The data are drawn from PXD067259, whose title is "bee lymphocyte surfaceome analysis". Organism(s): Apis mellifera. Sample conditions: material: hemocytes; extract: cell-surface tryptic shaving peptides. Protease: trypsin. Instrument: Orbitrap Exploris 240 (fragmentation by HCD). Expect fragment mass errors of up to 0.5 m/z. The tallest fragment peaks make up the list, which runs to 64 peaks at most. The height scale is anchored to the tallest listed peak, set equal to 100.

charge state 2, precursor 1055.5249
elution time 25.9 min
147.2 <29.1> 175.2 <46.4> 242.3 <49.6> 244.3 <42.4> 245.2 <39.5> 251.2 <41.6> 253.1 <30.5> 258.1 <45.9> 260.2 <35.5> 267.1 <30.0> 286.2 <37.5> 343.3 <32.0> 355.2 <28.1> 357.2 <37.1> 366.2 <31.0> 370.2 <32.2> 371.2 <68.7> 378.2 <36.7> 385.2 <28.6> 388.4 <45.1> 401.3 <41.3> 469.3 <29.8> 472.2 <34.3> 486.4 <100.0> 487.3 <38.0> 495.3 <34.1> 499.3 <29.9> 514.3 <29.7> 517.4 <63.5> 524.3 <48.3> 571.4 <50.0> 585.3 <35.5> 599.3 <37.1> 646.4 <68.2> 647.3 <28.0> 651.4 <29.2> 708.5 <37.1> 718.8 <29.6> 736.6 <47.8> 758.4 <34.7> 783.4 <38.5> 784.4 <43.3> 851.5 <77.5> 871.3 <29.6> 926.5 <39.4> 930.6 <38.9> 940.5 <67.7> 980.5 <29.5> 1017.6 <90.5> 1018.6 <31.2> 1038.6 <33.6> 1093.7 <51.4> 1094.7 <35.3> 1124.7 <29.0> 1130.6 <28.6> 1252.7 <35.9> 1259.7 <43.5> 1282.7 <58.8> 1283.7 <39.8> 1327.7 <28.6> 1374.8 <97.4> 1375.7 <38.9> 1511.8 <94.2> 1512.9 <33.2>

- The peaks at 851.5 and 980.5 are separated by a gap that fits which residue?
  For a gap of 129.0, the match is glutamate (E), with residue mass 129.0.

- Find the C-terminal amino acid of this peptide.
  The residue is lysine (K).

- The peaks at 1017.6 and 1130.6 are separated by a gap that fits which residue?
  They sit 113.0 apart, and that matches leucine or isoleucine (L/I) (residue mass 113.1).

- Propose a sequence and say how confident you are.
  LKEDLHDEISFHEEQIK, probability 99%

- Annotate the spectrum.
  [(147.2, "y1"), (260.2, "y2"), (388.4, "y3"), (517.4, "y4"), (646.4, "y5"), (783.4, "y6"), (930.6, "y7"), (1017.6, "y8"), (1130.6, "y9"), (1259.7, "y10"), (1374.8, "y11"), (1511.8, "y12"), (242.3, "b2"), (371.2, "b3"), (486.4, "b4"), (599.3, "b5"), (736.6, "b6"), (851.5, "b7"), (980.5, "b8"), (1093.7, "b9"), (1327.7, "b11"), (469.3, "b4-NH3"), (343.3, "a3"), (571.4, "a5"), (487.3, "b4 isotope"), (647.3, "y5 isotope"), (1018.6, "y8 isotope"), (1094.7, "b9 isotope"), (1375.7, "y11 isotope"), (1512.9, "y12 isotope")]

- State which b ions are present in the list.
  b2, b3, b4, b5, b6, b7, b8, b9 and b11.

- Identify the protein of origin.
  Regulatory protein zeste (LOC409090, A0A7M7IMA3), residues 360 to 376.